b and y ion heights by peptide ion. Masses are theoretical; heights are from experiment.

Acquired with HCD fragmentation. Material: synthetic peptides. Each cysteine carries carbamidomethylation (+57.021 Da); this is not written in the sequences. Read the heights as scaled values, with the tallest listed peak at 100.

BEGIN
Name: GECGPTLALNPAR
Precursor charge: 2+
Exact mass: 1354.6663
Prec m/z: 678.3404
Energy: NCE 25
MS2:
175.119(6) (y1)
187.071(10) (b2)
246.156(2) (y2)
343.209(46) (y3)
347.102(32) (b3)
404.123(18) (b4)
457.252(36) (y4)
476.782(26) (y9(2+))
501.176(3) (b5)
505.293(3) (y10(2+))
570.336(41) (y5)
585.308(100) (y11(2+))
602.224(10) (b6)
641.373(96) (y6)
649.830(2) (y12(2+))
715.308(22) (b7)
754.457(23) (y7)
786.345(12) (b8)
855.505(5) (y8)
899.429(15) (b9)
952.557(72) (y9)
1009.579(71) (y10)
1013.472(12) (b10)
1169.609(10) (y11)
END

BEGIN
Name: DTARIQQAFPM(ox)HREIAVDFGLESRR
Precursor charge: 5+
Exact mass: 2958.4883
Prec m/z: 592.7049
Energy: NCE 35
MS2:
175.119(33) (y1)
209.630(12) (y3(2+))
217.082(22) (b2)
222.614(2) (b4(2+))
274.151(1) (y4(2+))
330.693(2) (y5(2+))
343.185(8) (b6(2+))
359.204(4) (y6(2+))
407.214(12) (b7(2+))
418.252(3) (y3)
432.738(100) (y7(2+))
442.733(6) (b8(2+))
444.220(13) (b4)
490.251(4) (y8(2+))
516.267(2) (b9(2+))
516.615(2) (y13(3+))
539.786(2) (y9(2+))
547.295(4) (y4)
557.304(11) (b5)
562.301(10) (y14(3+))
575.304(6) (y10(2+))
611.313(4) (y15(3+))
631.846(3) (y11(2+))
643.664(63) (y16(3+))
660.379(3) (y5)
685.363(20) (b6)
692.686(16) (y17(3+))
696.367(8) (y12(2+))
716.365(13) (y18(3+))
759.052(3) (y19(3+))
774.418(2) (y13(2+))
813.421(7) (b7)
839.432(2) (y21(3+))
864.469(1) (y7)
884.458(9) (b8)
1031.527(1) (b9)
END

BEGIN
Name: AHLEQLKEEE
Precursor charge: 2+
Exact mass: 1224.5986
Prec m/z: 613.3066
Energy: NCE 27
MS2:
148.060(8) (y1)
209.103(100) (b2)
322.187(39) (b3)
406.146(9) (y3)
451.230(13) (b4)
475.259(16) (b8(2+))
534.241(23) (y4)
539.780(57) (b9(2+))
577.788(32) (y9(2+))
579.289(11) (b5)
647.325(9) (y5)
692.373(31) (b6)
820.468(19) (b7)
904.426(34) (y7)
949.510(14) (b8)
1017.510(80) (y8)
END

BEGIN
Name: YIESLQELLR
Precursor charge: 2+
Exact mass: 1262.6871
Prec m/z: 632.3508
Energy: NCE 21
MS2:
175.119(8) (y1)
277.155(58) (b2)
288.203(6) (y2)
401.287(5) (y3)
406.197(19) (b3)
493.229(13) (b4)
494.277(33) (y8(2+))
530.330(13) (y4)
550.819(9) (y9(2+))
606.313(12) (b5)
658.388(44) (y5)
734.372(5) (b6)
771.472(21) (y6)
858.504(43) (y7)
863.415(3) (b7)
976.499(3) (b8)
987.547(100) (y8)
1089.583(4) (b9)
1100.631(4) (y9)
END

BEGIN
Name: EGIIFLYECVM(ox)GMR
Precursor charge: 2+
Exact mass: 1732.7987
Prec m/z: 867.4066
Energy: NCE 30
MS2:
175.119(8) (y1)
187.071(26) (b2)
300.155(73) (b3)
413.239(20) (b4)
510.216(21) (y4)
560.308(20) (b5)
587.756(2) (y9(2+))
609.285(7) (y5)
673.392(6) (b6)
769.315(22) (y6)
898.358(39) (y7)
1061.421(100) (y8)
1174.505(62) (y9)
1321.574(62) (y10)
1371.632(3) (b11)
1434.658(9) (y11)
END

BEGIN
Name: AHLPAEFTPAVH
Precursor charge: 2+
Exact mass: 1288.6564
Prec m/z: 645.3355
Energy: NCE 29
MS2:
156.077(26) (y1)
209.103(100) (b2)
255.145(5) (y2)
322.187(99) (b3)
423.235(31) (y4)
484.745(5) (y9(2+))
490.277(1) (b5)
524.283(5) (y5)
541.287(6) (y10(2+))
609.817(2) (y11(2+))
619.320(2) (b6)
671.351(3) (y6)
766.388(2) (b7)
800.394(2) (y7)
867.436(3) (b8)
871.431(3) (y8)
968.484(61) (y9)
1035.526(3) (b10)
1081.568(11) (y10)
1134.594(4) (b11)
END

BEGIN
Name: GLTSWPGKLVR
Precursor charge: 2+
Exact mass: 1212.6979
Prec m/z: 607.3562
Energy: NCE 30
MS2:
171.113(10) (b2)
175.119(5) (y1)
272.160(8) (b3)
335.224(8) (y6(2+))
359.193(3) (b4)
387.271(3) (y3)
428.264(9) (y7(2+))
471.780(5) (y8(2+))
522.303(22) (y9(2+))
545.272(2) (b5)
572.388(5) (y5)
578.846(2) (y10(2+))
669.441(100) (y6)
855.520(16) (y7)
942.552(17) (y8)
1043.600(11) (y9)
END

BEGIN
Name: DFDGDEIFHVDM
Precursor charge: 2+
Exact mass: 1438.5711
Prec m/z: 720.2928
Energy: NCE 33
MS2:
150.058(29) (y1)
263.103(100) (b2)
265.085(17) (y2)
378.130(25) (b3)
435.151(7) (b4)
501.213(72) (y4)
550.178(10) (b5)
648.281(61) (y5)
679.221(11) (b6)
761.365(21) (y6)
890.408(20) (y7)
1005.435(11) (y8)
1062.456(36) (y9)
1076.432(10) (b9)
1177.483(73) (y10)
END